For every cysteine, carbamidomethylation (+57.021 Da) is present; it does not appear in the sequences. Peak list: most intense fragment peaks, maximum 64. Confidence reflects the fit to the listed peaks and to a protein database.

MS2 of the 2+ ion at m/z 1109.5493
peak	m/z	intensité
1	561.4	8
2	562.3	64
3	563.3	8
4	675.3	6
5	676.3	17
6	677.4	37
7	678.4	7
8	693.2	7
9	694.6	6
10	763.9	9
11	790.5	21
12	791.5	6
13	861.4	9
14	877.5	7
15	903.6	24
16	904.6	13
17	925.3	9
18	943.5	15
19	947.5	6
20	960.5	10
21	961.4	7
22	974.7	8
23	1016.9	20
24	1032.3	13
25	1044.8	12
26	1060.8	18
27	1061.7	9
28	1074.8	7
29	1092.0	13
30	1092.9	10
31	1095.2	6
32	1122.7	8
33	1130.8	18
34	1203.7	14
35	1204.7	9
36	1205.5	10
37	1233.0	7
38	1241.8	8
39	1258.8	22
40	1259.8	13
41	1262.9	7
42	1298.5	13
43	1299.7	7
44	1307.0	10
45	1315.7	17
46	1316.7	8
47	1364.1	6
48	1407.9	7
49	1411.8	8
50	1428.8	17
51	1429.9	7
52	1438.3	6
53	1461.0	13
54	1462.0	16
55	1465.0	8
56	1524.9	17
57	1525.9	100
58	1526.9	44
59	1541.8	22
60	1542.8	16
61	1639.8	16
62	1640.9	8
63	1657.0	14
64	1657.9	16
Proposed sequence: DAYDNNPGLQNLLLDPYFK(+8.01) - confident
PTMs: a heavy SILAC label on K19; Chemical formula: C95[13C]6H148N22[15N]2O32; Error: +0.3 ppm; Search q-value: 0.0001; Organism: Staphylococcus aureus; Residues the ladder does not order: D1-N6, P7-L9, N11-L12, P16-K19
Matched peaks: 561.4 = b(5)-H2O, 562.3 = y(4), 563.3 = y(4) M+1, 675.3 = b(6)-H2O, 676.3 = b(6)-NH3, 677.4 = y(5), 678.4 = y(5) M+1, 693.2 = b(6), 763.9 = y(13)^2, 790.5 = y(6) or b(7), 903.6 = y(7), 904.6 = y(7) M+1, 943.5 = b(9)-NH3, 960.5 = b(9), 961.4 = b(9) M+1, 1016.9 = y(8) or y(17)^2, 1130.8 = y(9), 1241.8 = y(10)-NH3, 1258.8 = y(10), 1259.8 = y(10) M+1, 1298.5 = b(12)-NH3, 1299.7 = b(12)-NH3 M+1, 1315.7 = b(12), 1316.7 = b(12) M+1, 1411.8 = b(13)-NH3 or y(12)-NH3, 1428.8 = b(13) or y(12), 1524.9 = b(14)-NH3, 1525.9 = y(13), 1526.9 = y(13) M+1, 1541.8 = b(14), 1542.8 = b(14) M+1, 1639.8 = b(15)-NH3 or y(14), 1657.0 = b(15), 1657.9 = b(15) M+1

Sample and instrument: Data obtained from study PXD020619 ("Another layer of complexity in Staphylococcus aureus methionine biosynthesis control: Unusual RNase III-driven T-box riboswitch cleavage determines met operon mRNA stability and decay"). Sample: Staphylococcus aureus subsp. aureus str. Newman. Recorded for this sample: strain: Newman; material: cells; medium: chemically defined medium without methionine; treatment: methionine addition after methionine deprivation; dose: 10 mM methionine. Enzyme: trypsin. Low-resolution MS/MS; allow 0.5 m/z on fragment masses.